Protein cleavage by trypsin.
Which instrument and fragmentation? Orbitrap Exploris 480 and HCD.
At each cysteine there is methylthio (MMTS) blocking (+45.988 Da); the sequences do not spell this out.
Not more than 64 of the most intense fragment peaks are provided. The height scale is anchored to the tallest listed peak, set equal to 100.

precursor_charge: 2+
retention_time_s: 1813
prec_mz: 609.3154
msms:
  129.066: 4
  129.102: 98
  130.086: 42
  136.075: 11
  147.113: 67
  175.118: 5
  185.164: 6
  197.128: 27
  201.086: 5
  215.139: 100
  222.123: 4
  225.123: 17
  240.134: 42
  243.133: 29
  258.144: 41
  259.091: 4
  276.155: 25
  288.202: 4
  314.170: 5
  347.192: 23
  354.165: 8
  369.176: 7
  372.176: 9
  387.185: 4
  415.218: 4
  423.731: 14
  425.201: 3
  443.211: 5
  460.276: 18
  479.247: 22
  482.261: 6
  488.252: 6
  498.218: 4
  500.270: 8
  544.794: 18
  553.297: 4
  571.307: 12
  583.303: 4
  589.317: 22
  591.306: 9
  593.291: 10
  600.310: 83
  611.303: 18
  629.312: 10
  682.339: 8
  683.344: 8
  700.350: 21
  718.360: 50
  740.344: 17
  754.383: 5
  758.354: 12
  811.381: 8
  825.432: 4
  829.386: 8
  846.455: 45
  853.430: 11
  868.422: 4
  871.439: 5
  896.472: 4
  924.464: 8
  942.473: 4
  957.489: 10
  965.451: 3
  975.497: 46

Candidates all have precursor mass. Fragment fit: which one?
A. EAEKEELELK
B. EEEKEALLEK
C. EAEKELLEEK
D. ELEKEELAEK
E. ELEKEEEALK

D = ELEKEELAEK. Match counts for b and y ions: 4 for A, 6 for B, 6 for C, 18 for D and 14 for E.

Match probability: 99%
Annotated peaks:
- y1-H2O, 129.102
- y1-NH3, 130.086
- y1, 147.113
- internal-AE, 201.086
- a2, 215.139
- b2-H2O, 225.123
- b2, 243.133
- y2-H2O, 258.144
- internal-EE, 259.091
- y2, 276.155
- internal-ELA, 314.170
- y3, 347.192
- b3-H2O, 354.165
- internal-EKE-H2O, 369.176
- b3, 372.176
- internal-EKE, 387.185
- y7-NH3++, 415.218
- y7++, 423.731
- internal-EELA, 443.211
- y4, 460.276
- y8-H2O++, 479.247
- b4-H2O, 482.261
- y8++, 488.252
- b4, 500.270
- y9++, 544.794
- y5-H2O, 571.307
- y5, 589.317
- prec-H2O++, 600.310
- b5-H2O, 611.303
- b5, 629.312
- y6-H2O, 700.350
- y6, 718.360
- b6-H2O, 740.344
- b6, 758.354
- y7, 846.455
- b7-H2O, 853.430
- b7, 871.439
- b8-H2O, 924.464
- b8, 942.473
- y8-H2O, 957.489
- y8, 975.497